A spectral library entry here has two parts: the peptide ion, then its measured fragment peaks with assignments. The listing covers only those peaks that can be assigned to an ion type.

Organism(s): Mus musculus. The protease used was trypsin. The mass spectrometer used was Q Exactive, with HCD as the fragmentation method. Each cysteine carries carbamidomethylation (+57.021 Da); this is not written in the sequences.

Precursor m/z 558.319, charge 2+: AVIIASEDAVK
84.045/111 imm. E-H2O
84.081/241 imm. K-NH3
86.097/1000 imm. L/I
102.055/133 imm. E
129.102/443 y1-H2O+
130.086/65 y1-NH3+
143.118/282 a2+
147.112/141 y1+
171.112/306 b2+
246.181/45 y2+
284.197/155 b3+
317.218/54 y3+
403.145/57 internal ASED
561.287/45 y5+
648.320/90 y6+
719.355/272 y7+
832.439/180 y8+
945.522/62 y9+
How sure: secure